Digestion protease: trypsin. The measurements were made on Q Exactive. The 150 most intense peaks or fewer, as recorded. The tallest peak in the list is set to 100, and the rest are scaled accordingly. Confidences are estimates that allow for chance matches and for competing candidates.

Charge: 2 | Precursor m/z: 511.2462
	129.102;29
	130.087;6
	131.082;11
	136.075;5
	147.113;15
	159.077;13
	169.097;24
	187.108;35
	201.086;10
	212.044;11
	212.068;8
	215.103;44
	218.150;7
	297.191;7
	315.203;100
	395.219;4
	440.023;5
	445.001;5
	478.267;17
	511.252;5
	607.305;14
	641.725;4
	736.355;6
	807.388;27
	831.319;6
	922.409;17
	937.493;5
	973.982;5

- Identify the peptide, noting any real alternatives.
  VDAEEYPAK [99%]

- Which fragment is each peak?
  315.203 y3, 215.103 b2, 187.108 a2, 129.102 y1-H2O, 807.388 y7, 169.097 int(PA), 922.409 y8, 478.267 y4, 147.113 y1, 607.305 y5, 201.086 int(AE), 297.191 y3-H2O, 218.150 y2, 736.355 y6, 130.087 y1-NH3, 136.075 Imm-Y

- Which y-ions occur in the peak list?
  y1, y2, y3, y4, y5, y6, y7 and y8.

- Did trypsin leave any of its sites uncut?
  It has none.

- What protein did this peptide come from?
  3-oxoacyl-[acyl-carrier-protein] synthase 2 (fabF, O34340), residues 41 to 49.